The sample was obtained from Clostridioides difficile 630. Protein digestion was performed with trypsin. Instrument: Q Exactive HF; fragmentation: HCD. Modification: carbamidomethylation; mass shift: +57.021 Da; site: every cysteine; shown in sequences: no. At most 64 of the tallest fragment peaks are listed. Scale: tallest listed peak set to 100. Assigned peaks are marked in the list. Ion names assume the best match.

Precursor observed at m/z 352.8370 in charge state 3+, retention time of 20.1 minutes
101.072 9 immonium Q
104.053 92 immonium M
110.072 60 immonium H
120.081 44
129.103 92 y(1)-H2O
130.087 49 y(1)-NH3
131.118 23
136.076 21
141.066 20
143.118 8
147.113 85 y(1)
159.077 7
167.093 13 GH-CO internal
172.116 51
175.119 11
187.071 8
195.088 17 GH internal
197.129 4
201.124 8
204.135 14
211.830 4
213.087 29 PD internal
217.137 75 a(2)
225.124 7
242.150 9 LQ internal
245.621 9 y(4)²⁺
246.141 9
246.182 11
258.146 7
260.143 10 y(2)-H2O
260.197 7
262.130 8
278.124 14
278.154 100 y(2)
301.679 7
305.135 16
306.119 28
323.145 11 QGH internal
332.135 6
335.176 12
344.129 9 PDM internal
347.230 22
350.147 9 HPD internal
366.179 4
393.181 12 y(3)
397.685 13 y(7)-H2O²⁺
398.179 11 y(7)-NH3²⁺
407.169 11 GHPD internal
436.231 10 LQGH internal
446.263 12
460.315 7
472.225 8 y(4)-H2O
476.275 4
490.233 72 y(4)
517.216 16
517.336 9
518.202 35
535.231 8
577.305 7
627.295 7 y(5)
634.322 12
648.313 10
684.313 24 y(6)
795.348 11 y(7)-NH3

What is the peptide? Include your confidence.
MLQGHPDMK [high, 99%]